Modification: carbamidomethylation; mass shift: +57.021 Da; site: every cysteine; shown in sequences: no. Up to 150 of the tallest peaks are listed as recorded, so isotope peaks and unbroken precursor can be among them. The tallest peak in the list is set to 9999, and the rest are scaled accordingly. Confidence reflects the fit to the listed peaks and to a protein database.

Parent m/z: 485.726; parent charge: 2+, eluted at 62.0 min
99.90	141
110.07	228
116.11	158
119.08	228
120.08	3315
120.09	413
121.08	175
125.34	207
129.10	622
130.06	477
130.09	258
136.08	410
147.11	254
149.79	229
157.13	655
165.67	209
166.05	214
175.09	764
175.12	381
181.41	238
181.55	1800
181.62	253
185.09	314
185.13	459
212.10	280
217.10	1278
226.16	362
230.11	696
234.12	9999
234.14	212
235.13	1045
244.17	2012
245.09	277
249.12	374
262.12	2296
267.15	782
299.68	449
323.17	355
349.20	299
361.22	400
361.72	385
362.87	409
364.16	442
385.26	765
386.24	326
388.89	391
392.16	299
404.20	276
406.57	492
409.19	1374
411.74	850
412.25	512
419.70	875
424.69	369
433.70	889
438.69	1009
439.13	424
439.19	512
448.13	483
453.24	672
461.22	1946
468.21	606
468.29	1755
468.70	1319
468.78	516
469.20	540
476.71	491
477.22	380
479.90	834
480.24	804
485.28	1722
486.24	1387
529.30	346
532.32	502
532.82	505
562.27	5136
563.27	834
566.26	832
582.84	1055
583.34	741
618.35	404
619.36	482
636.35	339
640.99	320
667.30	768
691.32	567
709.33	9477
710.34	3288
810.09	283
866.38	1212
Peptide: NFFTGCPK
Confidence in the match: almost certain
Not ruled out: none found
Modified residues: only the fixed ones | Matched intensity: 53% | Cleavages seen: 5 of 7 | Protein match: T-complex protein 1 subunit eta (Cct7, P80313) | Cleavage: one end was not made by the enzyme
Peak labels:
120.08 → imm. F
121.08 → imm. F 13C
129.10 → y1-18
130.09 → y1-17
147.11 → y1
226.16 → y2-18
234.12 → a2
235.13 → a2 13C
244.17 → y2
245.09 → b2-17
249.12 → int(FT)
262.12 → b2
392.16 → b3-17
409.19 → b3
419.70 → y7-18^2
461.22 → y4
562.27 → y5
563.27 → y5 13C
691.32 → y6-18
709.33 → y6
710.34 → y6 13C

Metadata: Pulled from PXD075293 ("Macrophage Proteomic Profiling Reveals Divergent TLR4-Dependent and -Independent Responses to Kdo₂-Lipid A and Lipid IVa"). The specimen is from Mus musculus. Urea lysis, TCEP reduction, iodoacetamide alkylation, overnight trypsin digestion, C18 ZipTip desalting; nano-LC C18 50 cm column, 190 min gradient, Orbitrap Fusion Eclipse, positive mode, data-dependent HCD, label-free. Experimental condition: strain: immortalized bone-marrow-derived macrophages (iBMDM); material: cells; genotype: AOAH knockout; treatment: Pam3CSK4 priming then transfected Kdo2-lipid A (double stimulation); time: 6 h priming then 24 h transfection. Protease: trypsin. Fragmentation = HCD.